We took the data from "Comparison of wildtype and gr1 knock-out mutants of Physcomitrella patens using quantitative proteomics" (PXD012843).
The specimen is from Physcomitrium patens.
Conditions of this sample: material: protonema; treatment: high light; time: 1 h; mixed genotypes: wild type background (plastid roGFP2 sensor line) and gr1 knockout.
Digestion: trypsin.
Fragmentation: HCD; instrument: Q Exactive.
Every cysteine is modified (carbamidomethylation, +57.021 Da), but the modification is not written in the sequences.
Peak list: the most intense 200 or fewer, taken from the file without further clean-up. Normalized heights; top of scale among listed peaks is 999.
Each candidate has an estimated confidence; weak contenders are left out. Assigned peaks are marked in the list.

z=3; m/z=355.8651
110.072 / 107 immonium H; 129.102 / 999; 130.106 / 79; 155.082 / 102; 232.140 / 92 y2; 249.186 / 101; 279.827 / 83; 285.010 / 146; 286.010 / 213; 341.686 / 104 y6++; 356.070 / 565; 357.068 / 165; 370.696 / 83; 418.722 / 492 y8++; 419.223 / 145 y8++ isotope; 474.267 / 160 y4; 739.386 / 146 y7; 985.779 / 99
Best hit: TKPGAHLEGR
Est. probability: 0.99
Next best: none in contention
Mods: none; Mass error: +0.7 ppm; Share of listed intensity explained: 32%; Backbone bonds with an ion: 5 of 9; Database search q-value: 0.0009; Neutral mass: 1064.573 Da; Residues the ladder does not order: T1-K2, A5-H6, L7-E8, G9-R10